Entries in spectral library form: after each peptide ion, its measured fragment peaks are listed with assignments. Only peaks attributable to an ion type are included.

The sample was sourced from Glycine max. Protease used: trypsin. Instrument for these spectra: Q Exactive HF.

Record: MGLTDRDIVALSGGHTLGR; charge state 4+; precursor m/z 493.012
143.118;12 (internal GL-CO)
157.133;14 (internal AL-CO)
161.073;5 (a2)
171.113;6 (internal GL)
175.119;12 (y1)
185.128;6 (internal AL)
189.069;18 (b2)
201.123;6 (internal LS)
215.138;7 (internal LT)
232.140;13 (y2)
272.161;4 (internal GLT)
283.163;10 (y5-H2O^2)
292.169;13 (y5^2)
311.675;6 (y6-H2O^2)
320.681;8 (y6^2)
339.141;5 (internal SGGH)
340.186;4 (y7-H2O^2)
345.224;20 (y3)
349.190;16 (y7^2)
383.700;12 (y8-H2O^2)
392.705;35 (y8^2)
428.261;4 (y4-H2O)
446.271;50 (y4)
449.247;10 (y9^2)
484.768;6 (y10^2)
488.208;8 (internal TDRD)
583.330;15 (y5)
613.334;8 (y18^3)
640.351;19 (y6)
697.372;52 (y7)
766.393;9 (y8-H2O)
784.403;100 (y8)
789.351;19 (b7)
834.442;5 (y16^2)
874.445;6 (a8)
897.489;23 (y9)
902.436;10 (b8)
968.523;21 (y10)
Estimated probability: 0.99

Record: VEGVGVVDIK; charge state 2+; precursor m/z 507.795
72.082;100 (V immonium)
84.045;6 (E-H2O immonium)
84.081;13 (K-NH3 immonium)
86.097;62 (L/I immonium)
88.040;2 (D immonium)
102.055;12 (E immonium)
129.102;34 (y1-H2O)
130.086;7 (y1-NH3)
147.113;18 (y1)
157.097;7 (internal GV)
159.077;1 (internal EG-CO)
187.071;3 (internal EG)
201.123;42 (a2)
214.118;3 (internal GVG)
229.118;25 (b2)
242.186;3 (y2-H2O)
256.165;1 (internal VGV)
258.145;3 (a3)
260.197;17 (y2)
286.139;17 (b3)
313.187;6 (internal GVGV)
314.171;1 (internal VVD)
357.211;4 (y3-H2O)
371.193;8 (internal GVVD)
375.224;8 (y3)
385.209;1 (b4)
424.220;3 (b5-H2O)
474.290;7 (y4)
541.295;1 (b6)
630.381;13 (y6)
786.471;13 (y8)
897.497;1 (y9-H2O)
Estimated probability: 0.99

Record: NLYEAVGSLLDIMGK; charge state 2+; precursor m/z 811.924
129.102;10 (y1-H2O)
136.075;81 (Y immonium)
147.112;14 (y1)
200.139;100 (a2)
204.134;20 (y2)
228.133;32 (b2)
293.112;15 (internal YE)
335.174;22 (y3)
391.196;57 (b3)
676.370;21 (y6)
933.505;57 (y9)
1232.641;25 (y12)
Estimated probability: 0.99